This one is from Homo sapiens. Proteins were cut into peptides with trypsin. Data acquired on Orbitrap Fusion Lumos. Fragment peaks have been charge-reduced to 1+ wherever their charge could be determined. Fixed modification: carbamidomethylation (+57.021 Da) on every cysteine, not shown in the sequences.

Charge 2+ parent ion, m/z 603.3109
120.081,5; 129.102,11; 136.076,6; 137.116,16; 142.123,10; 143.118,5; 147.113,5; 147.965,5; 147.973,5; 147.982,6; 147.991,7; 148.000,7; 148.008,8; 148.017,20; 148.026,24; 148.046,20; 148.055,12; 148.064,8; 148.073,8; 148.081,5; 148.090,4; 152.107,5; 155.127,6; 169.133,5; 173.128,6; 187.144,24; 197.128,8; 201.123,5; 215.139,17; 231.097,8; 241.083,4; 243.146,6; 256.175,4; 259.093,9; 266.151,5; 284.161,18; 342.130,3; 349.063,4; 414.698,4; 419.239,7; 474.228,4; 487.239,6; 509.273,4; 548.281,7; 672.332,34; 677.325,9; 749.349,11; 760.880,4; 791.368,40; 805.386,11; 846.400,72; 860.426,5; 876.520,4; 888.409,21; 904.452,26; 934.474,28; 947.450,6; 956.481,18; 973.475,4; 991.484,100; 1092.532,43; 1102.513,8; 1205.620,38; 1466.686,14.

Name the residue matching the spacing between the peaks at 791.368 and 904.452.
The residue mass of leucine or isoleucine (L/I) is 113.084, which matches the gap of 113.084.

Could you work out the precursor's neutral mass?
It is 1204.607 Da, since (m/z − 1.00728) × 2 gives that value.

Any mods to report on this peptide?
Yes. Reportable: a heavy SILAC label on K10.

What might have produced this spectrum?
LTSLNEEYTK(+8.01)
Assignment confidence: 0.99
Also possible: n/a

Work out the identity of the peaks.
136.076 Y immonium, 137.116 y1-H2O, 155.127 y1, 187.144 a2, 197.128 b2-H2O, 215.139 b2, 256.175 y2, 284.161 b3-H2O, 419.239 y3, 487.239 y8-H2O^2, 548.281 y4, 677.325 y5, 791.368 y6, 904.452 y7, 973.475 y8-H2O, 991.484 y8, 1092.532 y9, 1205.620 precursor

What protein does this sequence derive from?
DNA mismatch repair protein Msh2 (MSH2, P43246), residues 556 to 565.

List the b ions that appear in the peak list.
b2.

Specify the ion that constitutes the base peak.
The peak at m/z 991.484 is y8: the last 8 residues (SLNEEYTK), charge 1+.

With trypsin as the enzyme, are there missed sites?
No missed sites.